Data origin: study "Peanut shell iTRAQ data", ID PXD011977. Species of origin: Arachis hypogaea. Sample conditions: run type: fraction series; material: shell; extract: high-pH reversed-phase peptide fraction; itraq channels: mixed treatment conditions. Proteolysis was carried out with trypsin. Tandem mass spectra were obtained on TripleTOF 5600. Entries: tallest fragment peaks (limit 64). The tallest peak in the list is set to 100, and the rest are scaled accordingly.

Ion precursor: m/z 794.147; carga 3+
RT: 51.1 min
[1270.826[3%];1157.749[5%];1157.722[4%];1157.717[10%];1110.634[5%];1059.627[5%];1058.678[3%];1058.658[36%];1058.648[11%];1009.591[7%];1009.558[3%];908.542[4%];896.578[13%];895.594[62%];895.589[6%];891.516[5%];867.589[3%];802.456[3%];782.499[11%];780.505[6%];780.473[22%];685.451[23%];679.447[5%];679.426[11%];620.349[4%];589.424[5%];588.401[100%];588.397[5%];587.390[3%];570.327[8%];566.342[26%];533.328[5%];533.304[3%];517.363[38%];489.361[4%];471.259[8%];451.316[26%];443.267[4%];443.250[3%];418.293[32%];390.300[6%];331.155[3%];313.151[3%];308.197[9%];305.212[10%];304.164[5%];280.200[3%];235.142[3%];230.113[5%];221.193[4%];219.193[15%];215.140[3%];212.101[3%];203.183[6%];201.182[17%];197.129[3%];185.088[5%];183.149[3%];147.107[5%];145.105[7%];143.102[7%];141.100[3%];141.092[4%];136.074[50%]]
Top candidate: [iTRAQ8plex]-LVAPPLYVLTTQTLDK[iTRAQ8plex]
How sure: secure, 99%
PTMs: an iTRAQ 8-plex tag on the N-terminus and an iTRAQ 8-plex tag on K16
Elemental formula: C97[13C]14H186N24[15N]2O30
Cleavages seen: 15 of 15
Fragment annotation: {"451.316": "y1", "566.342": "y2", "679.426": "y3", "780.473": "y4", "908.542": "y5", "1009.591": "y6", "1110.634": "y7", "418.293": "b1", "517.363": "b2", "588.401": "b3", "685.451": "b4", "782.499": "b5", "895.594": "b6", "1058.658": "b7", "1157.722": "b8", "1270.826": "b9", "891.516": "y5-NH3", "390.300": "a1", "489.361": "a2", "867.589": "a6", "197.129": "internal LT-H2O", "212.101": "internal TQ-H2O", "215.140": "internal LT", "230.113": "internal TQ", "308.197": "internal PPL", "471.259": "internal PPLY", "570.327": "internal PPLYV", "136.074": "imm(Y)", "305.212": "intact tag"}